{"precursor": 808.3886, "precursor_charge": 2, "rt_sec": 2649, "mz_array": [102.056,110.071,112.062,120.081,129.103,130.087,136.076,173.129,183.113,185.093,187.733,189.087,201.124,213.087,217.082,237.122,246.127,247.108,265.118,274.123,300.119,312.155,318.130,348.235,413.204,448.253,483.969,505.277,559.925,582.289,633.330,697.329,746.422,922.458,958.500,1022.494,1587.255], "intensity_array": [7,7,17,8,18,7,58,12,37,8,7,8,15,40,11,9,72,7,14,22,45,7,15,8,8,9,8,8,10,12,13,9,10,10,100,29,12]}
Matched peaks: 102.056 -> Imm-E | 120.081 -> Imm-F | 129.103 -> y1-18 | 130.087 -> y1-17 | 136.076 -> Imm-Y | 173.129 -> a2 | 183.113 -> b2-18 | 201.124 -> b2 | 300.119 -> int. SET-18 | 312.155 -> b3-18 | 318.130 -> int. SET | 413.204 -> b4-18 | 505.277 -> y4-64 | 582.289 -> int. PDIGAQ | 697.329 -> y6 | 746.422 -> y7-64 | 958.500 -> y9-64 | 1022.494 -> y9
Leading candidate: ISETYPDIGAQM(ox)FK (confidence 0.60)
Precursor neutral mass: 1614.763 Da

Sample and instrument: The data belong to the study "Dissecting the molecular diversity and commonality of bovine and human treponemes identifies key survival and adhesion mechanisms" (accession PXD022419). Sample details: organism: Treponema pedis; material: cell pellet. Proteolysis: trypsin. Data were collected on Q Exactive.